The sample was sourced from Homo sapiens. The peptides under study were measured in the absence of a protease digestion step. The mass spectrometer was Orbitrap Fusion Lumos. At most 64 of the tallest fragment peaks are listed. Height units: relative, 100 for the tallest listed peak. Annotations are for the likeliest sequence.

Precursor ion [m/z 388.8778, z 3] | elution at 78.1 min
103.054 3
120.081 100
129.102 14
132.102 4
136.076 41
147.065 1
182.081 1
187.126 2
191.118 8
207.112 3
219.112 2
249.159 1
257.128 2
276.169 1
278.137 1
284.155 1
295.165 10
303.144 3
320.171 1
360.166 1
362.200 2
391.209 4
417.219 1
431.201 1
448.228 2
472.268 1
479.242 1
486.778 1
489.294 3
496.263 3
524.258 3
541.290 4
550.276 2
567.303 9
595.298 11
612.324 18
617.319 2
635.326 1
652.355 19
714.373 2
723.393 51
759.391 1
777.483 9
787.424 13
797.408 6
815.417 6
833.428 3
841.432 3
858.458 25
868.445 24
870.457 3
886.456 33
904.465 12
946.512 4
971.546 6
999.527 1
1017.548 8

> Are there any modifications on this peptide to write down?
No, none.

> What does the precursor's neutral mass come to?
In daltons, 1163.612, from (m/z − 1.00728) × 3.

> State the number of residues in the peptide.
9 residues.

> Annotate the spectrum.
y1 +L (132.102) | y2 +Y (295.165) | y7 (946.512) | y8 +A (1017.548) | b2 +FA (219.112) | b5 +YRG (595.298) | b7 +FK (870.457) | a2 (191.118) | a5 (567.303) | int. AYR (391.209) | int. AYRG (448.228) | int. RGFK (489.294) | int. YRGF (524.258) | Imm-F (120.081) | Imm-Y (136.076)

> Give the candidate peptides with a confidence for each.
FAYRGFKYL, 98%